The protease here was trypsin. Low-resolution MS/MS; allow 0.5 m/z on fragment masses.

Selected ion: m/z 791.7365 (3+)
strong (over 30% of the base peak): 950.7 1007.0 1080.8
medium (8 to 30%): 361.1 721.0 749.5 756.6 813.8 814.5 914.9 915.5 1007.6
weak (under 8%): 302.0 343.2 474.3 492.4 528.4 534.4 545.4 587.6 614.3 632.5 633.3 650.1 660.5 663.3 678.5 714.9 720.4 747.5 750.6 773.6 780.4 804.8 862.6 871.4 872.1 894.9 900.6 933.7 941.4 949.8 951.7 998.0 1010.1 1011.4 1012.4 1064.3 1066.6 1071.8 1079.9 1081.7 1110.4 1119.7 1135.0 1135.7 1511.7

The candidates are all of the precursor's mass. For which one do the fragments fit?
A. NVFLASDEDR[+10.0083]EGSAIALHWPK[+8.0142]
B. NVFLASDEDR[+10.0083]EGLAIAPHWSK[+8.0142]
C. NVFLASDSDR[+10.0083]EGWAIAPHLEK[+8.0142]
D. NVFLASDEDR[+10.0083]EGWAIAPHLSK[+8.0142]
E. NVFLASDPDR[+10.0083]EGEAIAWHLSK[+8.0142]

E

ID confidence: high, 99%
Annotated peaks: 361.1 [b3], 474.3 [b4], 545.4 [b5], 660.5 [y5-H2O], 678.5 [y5], 721.0 [b13²⁺ or y19³⁺], 747.5 [b7], 749.5 [y6], 750.6 [y6 iso1], 756.6 [b14²⁺ or y13-H2O²⁺], 862.6 [y7], 914.9 [y16²⁺], 933.7 [y8], 950.7 [y17²⁺], 1007.0 [y18²⁺], 1010.1 [b18²⁺], 1066.6 [b19²⁺], 1071.8 [y19-H2O²⁺], 1080.8 [y19²⁺], 1110.4 [b20²⁺], 1119.7 [y10]